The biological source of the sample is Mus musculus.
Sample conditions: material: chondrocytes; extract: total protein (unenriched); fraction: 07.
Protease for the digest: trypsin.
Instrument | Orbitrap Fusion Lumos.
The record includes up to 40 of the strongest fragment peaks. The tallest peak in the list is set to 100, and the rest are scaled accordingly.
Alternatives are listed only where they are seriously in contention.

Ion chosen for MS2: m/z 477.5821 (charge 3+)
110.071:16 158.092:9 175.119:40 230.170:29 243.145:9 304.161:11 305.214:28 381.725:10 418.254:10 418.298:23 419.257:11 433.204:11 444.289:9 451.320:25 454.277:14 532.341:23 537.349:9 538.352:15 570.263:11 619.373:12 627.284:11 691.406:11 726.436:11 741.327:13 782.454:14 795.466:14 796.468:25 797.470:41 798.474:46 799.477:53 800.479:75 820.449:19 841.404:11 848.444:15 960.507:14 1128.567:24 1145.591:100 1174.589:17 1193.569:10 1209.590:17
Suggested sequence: [TMTpro]-LNSANGHEER
Confidence: 99%
Next best: nothing close
Theoretical neutral mass: 1429.7234 Da | Intensity explained: 24% | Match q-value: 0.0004 | Species: Mus musculus | Precursor neutral mass: 1429.724 Da | Order not shown by the fragments: none
Ions assigned: 110.071 -> imm. H; 158.092 -> y(1)-NH3; 175.119 -> y(1); 304.161 -> y(2); 305.214 -> whole tag; 418.298 -> b(1); 433.204 -> y(3); 532.341 -> b(2); 570.263 -> y(4); 619.373 -> b(3); 627.284 -> y(5); 741.327 -> y(6)